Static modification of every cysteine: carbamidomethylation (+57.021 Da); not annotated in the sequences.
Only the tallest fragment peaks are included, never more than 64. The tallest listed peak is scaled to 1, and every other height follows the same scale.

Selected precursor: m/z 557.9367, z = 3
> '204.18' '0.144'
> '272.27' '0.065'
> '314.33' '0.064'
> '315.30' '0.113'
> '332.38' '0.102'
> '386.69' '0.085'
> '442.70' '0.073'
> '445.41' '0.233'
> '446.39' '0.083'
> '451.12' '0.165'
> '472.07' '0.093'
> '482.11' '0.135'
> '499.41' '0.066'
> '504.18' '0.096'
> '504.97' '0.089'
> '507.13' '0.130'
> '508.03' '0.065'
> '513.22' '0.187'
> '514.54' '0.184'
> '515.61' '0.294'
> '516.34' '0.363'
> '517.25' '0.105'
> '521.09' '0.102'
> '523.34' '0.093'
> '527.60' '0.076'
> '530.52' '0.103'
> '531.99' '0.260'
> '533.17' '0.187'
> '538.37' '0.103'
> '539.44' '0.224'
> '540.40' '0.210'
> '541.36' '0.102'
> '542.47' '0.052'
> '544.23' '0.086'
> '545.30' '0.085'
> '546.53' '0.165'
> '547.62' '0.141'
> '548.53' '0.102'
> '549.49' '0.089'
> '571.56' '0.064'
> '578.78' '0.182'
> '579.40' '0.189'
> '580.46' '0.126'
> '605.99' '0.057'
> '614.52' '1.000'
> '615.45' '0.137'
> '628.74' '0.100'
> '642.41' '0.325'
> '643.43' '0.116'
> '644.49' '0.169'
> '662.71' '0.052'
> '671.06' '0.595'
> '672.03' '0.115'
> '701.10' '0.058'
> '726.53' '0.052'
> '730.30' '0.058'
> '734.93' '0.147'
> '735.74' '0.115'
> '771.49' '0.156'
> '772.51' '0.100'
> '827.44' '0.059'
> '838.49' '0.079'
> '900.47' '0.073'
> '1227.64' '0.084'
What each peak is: -
Top hit: no reliable match

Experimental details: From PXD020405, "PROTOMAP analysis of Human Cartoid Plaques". The sample material stems from Homo sapiens. Sample details: material: carotid atherosclerotic plaque tissue; clinical group: carotid atherosclerosis; method: SDS-PAGE in-gel tryptic digest, label-free LC-MS/MS; fraction: gel band 14. Digestion was done with trypsin. Fragmentation | CID. Expect fragment mass errors of up to 0.5 m/z.